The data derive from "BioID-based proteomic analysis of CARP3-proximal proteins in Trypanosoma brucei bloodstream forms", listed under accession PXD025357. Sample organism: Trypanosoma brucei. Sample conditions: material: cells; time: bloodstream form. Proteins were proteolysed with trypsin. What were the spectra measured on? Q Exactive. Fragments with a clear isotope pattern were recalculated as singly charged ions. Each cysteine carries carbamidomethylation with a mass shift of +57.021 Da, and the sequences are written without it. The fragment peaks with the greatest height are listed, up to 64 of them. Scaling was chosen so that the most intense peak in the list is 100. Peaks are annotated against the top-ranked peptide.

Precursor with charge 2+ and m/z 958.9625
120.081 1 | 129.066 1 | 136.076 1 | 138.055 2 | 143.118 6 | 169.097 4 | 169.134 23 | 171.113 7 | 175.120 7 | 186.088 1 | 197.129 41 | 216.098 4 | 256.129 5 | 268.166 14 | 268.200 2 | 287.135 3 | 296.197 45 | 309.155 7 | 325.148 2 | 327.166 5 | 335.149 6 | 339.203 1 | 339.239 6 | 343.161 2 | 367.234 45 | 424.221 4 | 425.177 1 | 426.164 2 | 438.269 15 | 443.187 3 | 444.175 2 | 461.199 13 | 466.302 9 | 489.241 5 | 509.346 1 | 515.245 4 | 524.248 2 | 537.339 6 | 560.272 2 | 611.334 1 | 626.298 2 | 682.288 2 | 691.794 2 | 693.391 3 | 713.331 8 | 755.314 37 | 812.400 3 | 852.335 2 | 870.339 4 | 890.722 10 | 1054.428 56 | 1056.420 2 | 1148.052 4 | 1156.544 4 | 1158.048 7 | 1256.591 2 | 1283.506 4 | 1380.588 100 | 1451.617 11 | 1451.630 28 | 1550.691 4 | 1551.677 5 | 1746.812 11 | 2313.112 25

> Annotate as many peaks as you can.
1380.588	y12
1054.428	y9
367.234	b4
296.197	internal VPV
197.129	internal VP
755.314	y6
169.134	internal VP-CO
268.166	b3
1746.812	y16
1451.617	y13
466.302	b5
175.120	y1
171.113	b2
309.155	internal PTQ-H2O
339.239	a4
143.118	a2
537.339	b6
335.149	y2
327.166	internal PTQ
870.339	y7
424.221	internal PTQP
1550.691	y14
169.097	internal AP
682.288	y12-NH3²⁺
852.335	y7-H2O
136.076	imm Y
509.346	a6

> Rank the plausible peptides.
1. AVPVVAPTQPSN(+0.98)GYAECR (0.99)

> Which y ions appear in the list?
y1, y2, y6, y7, y9, y12, y13, y14 and y16.

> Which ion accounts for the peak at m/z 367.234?
Peak at m/z 367.234, assigned b4: the first 4 residues (AVPV), charge 1+.